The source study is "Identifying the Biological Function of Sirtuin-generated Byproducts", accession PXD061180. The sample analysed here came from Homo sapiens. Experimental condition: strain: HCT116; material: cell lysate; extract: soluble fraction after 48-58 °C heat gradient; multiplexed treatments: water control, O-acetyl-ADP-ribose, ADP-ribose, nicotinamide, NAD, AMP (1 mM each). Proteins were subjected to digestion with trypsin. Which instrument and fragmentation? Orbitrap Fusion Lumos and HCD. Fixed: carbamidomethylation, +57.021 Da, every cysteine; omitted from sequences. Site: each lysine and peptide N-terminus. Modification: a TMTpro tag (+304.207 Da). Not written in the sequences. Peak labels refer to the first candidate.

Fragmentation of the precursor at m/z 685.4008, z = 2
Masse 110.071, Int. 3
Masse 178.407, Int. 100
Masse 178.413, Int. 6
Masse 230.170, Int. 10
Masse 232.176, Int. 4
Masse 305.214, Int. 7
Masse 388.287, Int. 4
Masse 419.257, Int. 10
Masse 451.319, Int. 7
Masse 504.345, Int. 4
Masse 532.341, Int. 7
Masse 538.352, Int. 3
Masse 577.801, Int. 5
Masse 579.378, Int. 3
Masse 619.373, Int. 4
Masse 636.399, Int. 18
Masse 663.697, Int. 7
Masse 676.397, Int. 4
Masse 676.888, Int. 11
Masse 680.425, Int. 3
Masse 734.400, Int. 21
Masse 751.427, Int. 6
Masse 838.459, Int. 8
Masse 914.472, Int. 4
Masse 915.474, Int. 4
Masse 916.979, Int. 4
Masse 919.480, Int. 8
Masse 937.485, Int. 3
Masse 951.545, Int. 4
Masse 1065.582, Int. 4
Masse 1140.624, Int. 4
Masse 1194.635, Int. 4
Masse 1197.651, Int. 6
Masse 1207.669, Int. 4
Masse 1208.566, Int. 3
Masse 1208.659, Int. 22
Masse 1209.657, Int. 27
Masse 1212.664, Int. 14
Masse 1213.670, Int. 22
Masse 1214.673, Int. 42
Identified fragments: 451.319 = y1+ | 579.378 = y2+ | 636.399 = y3+ | 751.427 = y4+ | 838.459 = y5+ | 951.545 = y6+ | 419.257 = b1+ | 532.341 = b2+ | 619.373 = b3+ | 734.400 = b4+ | 919.480 = b6+ | 504.345 = a2+ | 676.397 = p-H2O++ | 676.888 = p-NH3++ | 305.214 = tag ion
Candidate peptides:
1. NLSDGQK: 0.99
Monoisotopic mass: 1368.7858 Da
Cleavages seen: 6 of 6
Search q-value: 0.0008
Protein: ATP-binding cassette sub-family F member 2 (ABCF2, Q9UG63)
Residues: 516-522
Taxon: Homo sapiens